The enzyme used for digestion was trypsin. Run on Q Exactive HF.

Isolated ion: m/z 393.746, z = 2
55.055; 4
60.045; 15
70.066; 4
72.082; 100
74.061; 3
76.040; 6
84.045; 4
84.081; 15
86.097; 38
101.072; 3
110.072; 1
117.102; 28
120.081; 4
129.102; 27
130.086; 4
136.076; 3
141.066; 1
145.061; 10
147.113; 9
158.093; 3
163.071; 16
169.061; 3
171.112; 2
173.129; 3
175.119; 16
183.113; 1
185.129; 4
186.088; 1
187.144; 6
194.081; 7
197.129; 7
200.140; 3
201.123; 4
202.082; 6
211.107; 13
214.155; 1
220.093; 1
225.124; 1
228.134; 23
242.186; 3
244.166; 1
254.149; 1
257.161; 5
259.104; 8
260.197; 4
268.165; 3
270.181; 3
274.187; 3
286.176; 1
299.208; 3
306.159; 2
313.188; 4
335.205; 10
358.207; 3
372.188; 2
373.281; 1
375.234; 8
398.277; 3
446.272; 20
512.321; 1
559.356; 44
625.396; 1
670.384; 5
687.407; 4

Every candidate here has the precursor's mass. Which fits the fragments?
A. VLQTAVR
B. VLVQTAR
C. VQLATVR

C
Series b and y, matched ions: 4 for A, 2 for B and 7 for C.

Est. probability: 0.99
Peak annotations:
72.08: immonium V
74.06: immonium T
84.05: immonium Q-NH3
86.10: immonium L/I
101.07: immonium Q
158.09: y1-NH3
173.13: internal-TV-CO
175.12: y1
183.11: internal-TV-H2O
185.13: internal-LA
200.14: a2
201.12: internal-TV
211.11: b2-NH3
228.13: b2
257.16: y2-NH3
268.17: internal-LAT-H2O
274.19: y2
286.18: internal-LAT
313.19: internal-QLA
335.21: y6-H2O++
358.21: y3-NH3
375.23: y3
446.27: y4
559.36: y5
670.38: y6-NH3
687.41: y6